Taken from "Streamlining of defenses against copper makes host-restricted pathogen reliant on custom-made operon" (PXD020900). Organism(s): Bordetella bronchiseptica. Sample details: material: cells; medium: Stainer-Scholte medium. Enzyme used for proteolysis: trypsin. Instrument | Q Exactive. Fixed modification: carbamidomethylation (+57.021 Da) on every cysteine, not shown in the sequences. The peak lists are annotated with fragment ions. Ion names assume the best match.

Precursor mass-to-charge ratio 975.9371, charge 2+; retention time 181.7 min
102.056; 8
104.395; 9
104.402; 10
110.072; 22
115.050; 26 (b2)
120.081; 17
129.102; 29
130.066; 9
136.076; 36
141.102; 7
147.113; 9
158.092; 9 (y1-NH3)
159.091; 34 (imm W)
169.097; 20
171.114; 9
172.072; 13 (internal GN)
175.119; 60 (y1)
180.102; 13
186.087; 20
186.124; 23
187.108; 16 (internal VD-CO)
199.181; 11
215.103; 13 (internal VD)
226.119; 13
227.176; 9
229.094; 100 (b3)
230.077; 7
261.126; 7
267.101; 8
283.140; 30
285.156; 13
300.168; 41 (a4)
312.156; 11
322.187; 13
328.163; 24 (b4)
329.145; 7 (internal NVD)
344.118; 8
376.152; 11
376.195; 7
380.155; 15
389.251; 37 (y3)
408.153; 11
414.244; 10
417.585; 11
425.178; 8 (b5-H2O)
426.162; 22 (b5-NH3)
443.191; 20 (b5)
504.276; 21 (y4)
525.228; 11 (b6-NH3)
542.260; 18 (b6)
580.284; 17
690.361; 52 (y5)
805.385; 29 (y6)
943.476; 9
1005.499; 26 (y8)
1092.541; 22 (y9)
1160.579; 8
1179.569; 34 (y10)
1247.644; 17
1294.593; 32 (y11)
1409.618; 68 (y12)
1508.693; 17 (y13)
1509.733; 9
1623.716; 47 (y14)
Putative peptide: GGNVDVDDSSSLDWDTLR 0.99
Mods: none
Precursor error: -0.3 ppm
Matched intensity: 62%
Protein: Ribonucleoside-diphosphate reductase (L490_4198, A0ABR4RHX3)
Residues whose order the peaks leave open: S11-L12, T16-L17